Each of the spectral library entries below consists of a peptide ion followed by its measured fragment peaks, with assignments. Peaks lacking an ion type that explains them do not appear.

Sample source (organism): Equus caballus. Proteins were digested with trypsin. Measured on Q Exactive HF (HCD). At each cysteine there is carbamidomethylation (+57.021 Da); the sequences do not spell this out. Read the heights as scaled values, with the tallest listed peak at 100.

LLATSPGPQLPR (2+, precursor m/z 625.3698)
101.07 6 imm. Q
155.08 5 int. PG
173.09 6 int. AT
175.12 9 y1
199.18 90 a2
224.10 3 int. SPG-H2O
227.18 78 b2
242.12 8 int. SPG
242.15 4 int. QL
272.17 13 y2
298.21 12 b3
381.25 4 b4-H2O
382.73 30 y7^2
426.24 8 y8^2
468.29 5 b5-H2O
503.28 4 y10-H2O^2
513.32 3 y4
610.37 8 y5
667.39 12 y6
747.42 3 y7-NH3
764.44 100 y7
851.48 33 y8
952.53 32 y9
1023.56 51 y10
Probability: 0.99